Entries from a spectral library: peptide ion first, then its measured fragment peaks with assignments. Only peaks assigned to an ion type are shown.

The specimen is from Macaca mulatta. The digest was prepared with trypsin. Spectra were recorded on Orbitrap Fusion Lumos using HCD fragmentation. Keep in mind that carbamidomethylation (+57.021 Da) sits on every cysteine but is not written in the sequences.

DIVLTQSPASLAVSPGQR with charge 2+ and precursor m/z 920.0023
MZ = 175.119; I = 5; annotation = y1
MZ = 201.123; I = 21; annotation = a2
MZ = 213.160; I = 5; annotation = int(IV)
MZ = 215.138; I = 5; annotation = int(LT)
MZ = 229.119; I = 30; annotation = b2
MZ = 328.188; I = 39; annotation = b3
MZ = 430.234; I = 6; annotation = int(LTQS)
MZ = 441.273; I = 9; annotation = b4
MZ = 457.253; I = 24; annotation = y4
MZ = 524.310; I = 7; annotation = b5-H2O
MZ = 542.316; I = 7; annotation = b5
MZ = 544.286; I = 35; annotation = y5
MZ = 643.358; I = 5; annotation = y6
MZ = 714.393; I = 17; annotation = y7
MZ = 757.414; I = 8; annotation = b7
MZ = 827.478; I = 9; annotation = y8
MZ = 914.510; I = 9; annotation = y9
MZ = 1082.595; I = 100; annotation = y11
MZ = 1169.628; I = 61; annotation = y12
MZ = 1297.686; I = 31; annotation = y13
MZ = 1398.732; I = 29; annotation = y14
MZ = 1511.826; I = 9; annotation = y15
Est. probability: 99%

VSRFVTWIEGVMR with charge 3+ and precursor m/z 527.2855
MZ = 159.091; I = 27; annotation = imm W
MZ = 175.118; I = 11; annotation = y1
MZ = 215.139; I = 3; annotation = int(IE-CO)
MZ = 243.134; I = 4; annotation = int(IE)
MZ = 260.139; I = 3; annotation = int(TW-CO)
MZ = 288.135; I = 5; annotation = int(TW)
MZ = 289.133; I = 6; annotation = y2-NH3
MZ = 306.160; I = 7; annotation = y2
MZ = 405.228; I = 5; annotation = y3
MZ = 429.735; I = 5; annotation = b7-H2O²⁺
MZ = 438.743; I = 4; annotation = b7²⁺
MZ = 462.250; I = 56; annotation = y4
MZ = 490.278; I = 3; annotation = b4
MZ = 561.353; I = 3; annotation = a5
MZ = 573.284; I = 9; annotation = y5-H2O
MZ = 589.342; I = 10; annotation = b5
MZ = 591.293; I = 100; annotation = y5
MZ = 662.396; I = 3; annotation = a6
MZ = 672.383; I = 10; annotation = b6-H2O
MZ = 690.393; I = 28; annotation = b6
MZ = 704.376; I = 31; annotation = y6
MZ = 740.893; I = 2; annotation = y12²⁺
MZ = 741.395; I = 2; annotation = y12²⁺ isotope
MZ = 848.478; I = 12; annotation = a7
MZ = 858.459; I = 3; annotation = b7-H2O
MZ = 876.473; I = 58; annotation = b7
MZ = 961.559; I = 4; annotation = a8
MZ = 989.560; I = 10; annotation = b8
Est. probability: 99%

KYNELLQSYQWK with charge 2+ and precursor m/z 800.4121
MZ = 136.075; I = 41; annotation = imm Y
MZ = 147.112; I = 33; annotation = y1
MZ = 159.091; I = 72; annotation = imm W
MZ = 242.149; I = 11; annotation = int(LQ)
MZ = 244.093; I = 11; annotation = int(NE)
MZ = 274.155; I = 15; annotation = b2-H2O
MZ = 278.113; I = 14; annotation = int(YN)
MZ = 292.166; I = 27; annotation = b2
MZ = 316.167; I = 17; annotation = y2-NH3
MZ = 333.193; I = 100; annotation = y2
MZ = 357.177; I = 24; annotation = int(NEL)
MZ = 379.162; I = 15; annotation = int(QSY)
MZ = 388.199; I = 12; annotation = b3-H2O
MZ = 389.184; I = 15; annotation = b3-NH3
MZ = 406.209; I = 12; annotation = b3
MZ = 407.157; I = 20; annotation = int(YNE)
MZ = 443.242; I = 20; annotation = y3-H2O
MZ = 444.226; I = 29; annotation = y3-NH3
MZ = 461.251; I = 24; annotation = y3
MZ = 470.260; I = 13; annotation = int(NELL)
MZ = 517.240; I = 12; annotation = b4-H2O
MZ = 518.226; I = 19; annotation = b4-NH3
MZ = 520.237; I = 10; annotation = int(YNEL)
MZ = 535.252; I = 17; annotation = b4
MZ = 624.314; I = 36; annotation = y4
MZ = 631.313; I = 15; annotation = b5-NH3
MZ = 648.335; I = 35; annotation = b5
MZ = 711.346; I = 84; annotation = y5
MZ = 733.422; I = 15; annotation = a6
MZ = 761.415; I = 36; annotation = b6
MZ = 791.406; I = 12; annotation = p-H2O²⁺
MZ = 791.903; I = 41; annotation = p-NH3²⁺
MZ = 821.396; I = 13; annotation = y6-H2O
MZ = 822.380; I = 30; annotation = y6-NH3
MZ = 839.406; I = 66; annotation = y6
MZ = 872.451; I = 13; annotation = b7-NH3
MZ = 889.481; I = 28; annotation = b7
MZ = 952.489; I = 96; annotation = y7
MZ = 958.502; I = 10; annotation = b8-H2O
MZ = 959.489; I = 13; annotation = b8-NH3
MZ = 976.503; I = 29; annotation = b8
MZ = 1065.573; I = 58; annotation = y8
MZ = 1122.551; I = 10; annotation = b9-NH3
MZ = 1139.569; I = 32; annotation = b9
MZ = 1194.613; I = 34; annotation = y9
MZ = 1250.611; I = 15; annotation = b10-NH3
MZ = 1267.630; I = 65; annotation = b10
MZ = 1291.629; I = 16; annotation = y10-NH3
MZ = 1308.658; I = 90; annotation = y10
MZ = 1453.722; I = 9; annotation = b11
MZ = 1471.724; I = 65; annotation = y11
Est. probability: 99%

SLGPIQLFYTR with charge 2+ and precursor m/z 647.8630
MZ = 120.081; I = 90; annotation = imm F
MZ = 173.129; I = 100; annotation = a2
MZ = 201.125; I = 52; annotation = b2
MZ = 586.298; I = 75; annotation = y4
MZ = 699.382; I = 76; annotation = y5
MZ = 827.442; I = 93; annotation = y6
MZ = 1037.584; I = 54; annotation = y8
MZ = 1094.589; I = 82; annotation = y9
Est. probability: 99%